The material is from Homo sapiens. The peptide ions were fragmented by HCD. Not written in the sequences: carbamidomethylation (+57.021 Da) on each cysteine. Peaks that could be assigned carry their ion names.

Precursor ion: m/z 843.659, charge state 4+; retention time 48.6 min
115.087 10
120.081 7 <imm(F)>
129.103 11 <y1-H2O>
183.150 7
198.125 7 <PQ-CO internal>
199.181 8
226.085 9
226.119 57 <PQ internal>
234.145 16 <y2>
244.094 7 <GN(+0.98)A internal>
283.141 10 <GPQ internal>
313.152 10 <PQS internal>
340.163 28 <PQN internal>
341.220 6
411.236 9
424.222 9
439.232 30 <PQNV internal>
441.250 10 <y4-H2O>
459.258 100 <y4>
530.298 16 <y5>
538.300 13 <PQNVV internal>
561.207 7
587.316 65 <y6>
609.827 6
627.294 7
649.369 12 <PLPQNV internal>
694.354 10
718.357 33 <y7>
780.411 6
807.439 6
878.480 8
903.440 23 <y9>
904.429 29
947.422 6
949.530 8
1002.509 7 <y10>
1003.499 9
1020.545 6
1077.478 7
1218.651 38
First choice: GFMGN(+0.98)AQTGVMPLPQNVVGPQGGMVGQMGAPQSK
Estimated confidence: very weak
Close rivals: GFMGNAQTGVMPLPQN(+0.98)VVGPQGGMVGQMGAPQSK - very weak; GFMGNAQTGVMPLPQNVVGPQGGMVGQMGAPQSK picked at isotope +1 - very weak; GFMGNAQTGVMPLPQNVVGPQ(+0.98)GGMVGQMGAPQSK - very weak
Precursor neutral mass: 3370.607 Da